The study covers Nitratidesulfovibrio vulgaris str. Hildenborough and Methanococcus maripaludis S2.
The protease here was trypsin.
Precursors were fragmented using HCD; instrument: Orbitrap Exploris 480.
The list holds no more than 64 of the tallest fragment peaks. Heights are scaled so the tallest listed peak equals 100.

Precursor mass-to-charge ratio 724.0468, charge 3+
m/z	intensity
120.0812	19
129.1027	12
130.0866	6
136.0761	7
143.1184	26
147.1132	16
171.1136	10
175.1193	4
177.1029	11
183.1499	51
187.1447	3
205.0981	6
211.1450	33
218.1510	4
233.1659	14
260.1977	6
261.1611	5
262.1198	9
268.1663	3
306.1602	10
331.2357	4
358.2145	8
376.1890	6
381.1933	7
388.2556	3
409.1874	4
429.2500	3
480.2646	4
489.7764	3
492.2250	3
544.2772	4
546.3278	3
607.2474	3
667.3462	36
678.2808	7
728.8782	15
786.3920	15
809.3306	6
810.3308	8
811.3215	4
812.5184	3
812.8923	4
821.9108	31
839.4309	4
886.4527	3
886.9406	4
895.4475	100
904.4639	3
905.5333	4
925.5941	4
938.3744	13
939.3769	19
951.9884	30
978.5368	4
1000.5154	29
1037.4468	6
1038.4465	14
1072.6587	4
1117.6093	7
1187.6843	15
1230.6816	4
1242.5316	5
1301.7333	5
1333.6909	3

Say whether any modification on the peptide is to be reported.
No modifications to list.

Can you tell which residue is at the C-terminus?
Lysine [K].

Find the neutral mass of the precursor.
Multiplying (m/z − 1.00728) by 3 gives a neutral mass of 2169.119 Da.

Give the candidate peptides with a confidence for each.
AVPLFADTYVDREFGTGALK
Certainty: 99%

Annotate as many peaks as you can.
- F immonium, 120.0812
- y1-H2O, 129.1027
- y1-NH3, 130.0866
- Y immonium, 136.0761
- a2, 143.1184
- y1, 147.1132
- b2, 171.1136
- internal-PL-CO, 183.1499
- internal-PL, 211.1450
- internal-LF-CO, 233.1659
- y2, 260.1977
- internal-LF, 261.1611
- b3, 268.1663
- y3, 331.2357
- internal-PLF, 358.2145
- y4, 388.2556
- internal-PLFA, 429.2500
- y9++, 489.7764
- internal-PLFAD, 544.2772
- y6, 546.3278
- y18+++, 667.3462
- y13++, 728.8782
- y14++, 786.3920
- y15++, 821.9108
- y16-NH3++, 886.9406
- y16++, 895.4475
- y17++, 951.9884
- y9, 978.5368
- y18++, 1000.5154
Looks chimeric with: GFGFVEMADADMR, charge 2, m/z 723.32; its peaks: y1 175.1193, b2 205.0981, b3 262.1198, y2 306.1602, b4 409.1874, y4 492.2250, y7 809.3306, y8 938.3744, y9 1037.4468